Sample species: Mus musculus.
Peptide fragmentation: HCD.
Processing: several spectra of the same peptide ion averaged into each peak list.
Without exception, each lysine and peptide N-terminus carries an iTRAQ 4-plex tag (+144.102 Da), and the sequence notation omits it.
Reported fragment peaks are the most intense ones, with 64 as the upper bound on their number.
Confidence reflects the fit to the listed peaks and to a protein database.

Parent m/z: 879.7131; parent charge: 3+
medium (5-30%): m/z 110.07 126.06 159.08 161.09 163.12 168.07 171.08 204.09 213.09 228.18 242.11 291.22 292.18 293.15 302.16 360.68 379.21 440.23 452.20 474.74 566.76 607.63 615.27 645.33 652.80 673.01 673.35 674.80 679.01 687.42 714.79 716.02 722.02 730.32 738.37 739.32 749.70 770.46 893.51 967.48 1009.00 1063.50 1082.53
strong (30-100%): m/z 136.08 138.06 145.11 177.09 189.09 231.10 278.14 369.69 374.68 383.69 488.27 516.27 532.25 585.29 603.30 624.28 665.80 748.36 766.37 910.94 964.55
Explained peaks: {"110.07": "imm(H)", "136.08": "imm(Y)", "145.11": "whole tag", "159.08": "y2-18", "161.09": "internal-TS-28", "171.08": "internal-TS-18", "177.09": "y2", "189.09": "internal-TS", "213.09": "internal-TE-18", "231.10": "internal-TE", "278.14": "y3", "292.18": "b1", "293.15": "b4-18^2+", "302.16": "b4^2+", "374.68": "b5-18^2+", "379.21": "b2", "383.69": "b5^2+", "440.23": "b6^2+", "474.74": "b7-98^2+", "488.27": "a3", "516.27": "b3", "532.25": "b8-98^2+", "585.29": "b4-18", "603.30": "b4", "730.32": "y12-17^2+", "738.37": "a5", "748.36": "b5-18", "766.37": "b5", "893.51": "y7", "964.55": "y8", "1063.50": "b8-98"}
Sequences that fit:
  FSHSYLS[+79.9663]DS[+79.9663]DTEAKLTETSA	tentative
  FSHSYLS[+79.9663]DSDT[+79.9663]EAKLTETSA	tentative
From protein: Unconventional myosin-XVIIIa (Myo18a, Q9JMH9) | Organism: Mus musculus